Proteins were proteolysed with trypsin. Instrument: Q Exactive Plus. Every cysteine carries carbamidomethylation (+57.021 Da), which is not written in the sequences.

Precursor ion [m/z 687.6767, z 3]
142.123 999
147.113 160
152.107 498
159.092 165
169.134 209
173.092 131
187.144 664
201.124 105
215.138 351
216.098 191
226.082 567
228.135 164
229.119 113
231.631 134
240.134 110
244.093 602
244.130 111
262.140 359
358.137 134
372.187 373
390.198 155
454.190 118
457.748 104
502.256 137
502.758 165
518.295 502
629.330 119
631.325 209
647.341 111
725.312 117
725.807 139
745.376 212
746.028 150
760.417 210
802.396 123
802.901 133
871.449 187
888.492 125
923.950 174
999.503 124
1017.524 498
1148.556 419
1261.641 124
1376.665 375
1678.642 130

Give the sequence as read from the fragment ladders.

The uncharged mass of the precursor at m/z 687.6767 (3+) is 2060.008 Da.

Series: y; read from: C-terminus; start: water plus a proton (19.018):
y1 147.113: +128.095 = K
y2 262.140: +115.027 = D
y3 390.198: +128.058 = Q
y4 518.295: +128.097 = K
y5 647.341: +129.046 = E
y6 760.417: +113.076 = L/I
y7 888.492: +128.075 = Q
y8 1017.524: +129.032 = E
y9 1148.556: +131.032 = M
y10 1261.641: +113.085 = L/I
y11 1376.665: +115.024 = D
From the end of the y ladder to the whole peptide (MH+): 684.35 = unidentified residues

These steps get as far as [684.35]DLMEQLEKQDK, leaving the gaps open. Each L may be isoleucine.

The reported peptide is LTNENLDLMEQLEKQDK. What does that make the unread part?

684.35: LTNENL, 684.344 by calculation
Its calculated mass is 2060.010 Da, and the precursor gives 2060.008.

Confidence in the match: very strong
Peak assignments:
a2+ 187.144
internal-NE 244.093
internal-NE-H2O 226.082
y4+ 518.295
y8+ 1017.524
y9+ 1148.556
y11+ 1376.665
y3-H2O+ 372.187
y2+ 262.140
b2+ 215.138
y12++ 745.376
y6+ 760.417
y10++ 631.325
internal-TN 216.098
y7-NH3+ 871.449
y15++ 923.950
internal-NL 228.135
y1+ 147.113
y3+ 390.198
internal-NEN 358.137
y13++ 13C 802.901
y7+ 888.492
y8-H2O+ 999.503
y10+ 1261.641
y13++ 802.396
y5-H2O+ 629.330
internal-LD 229.119
y2-H2O+ 244.130
y5+ 647.341
internal-LD-CO 201.124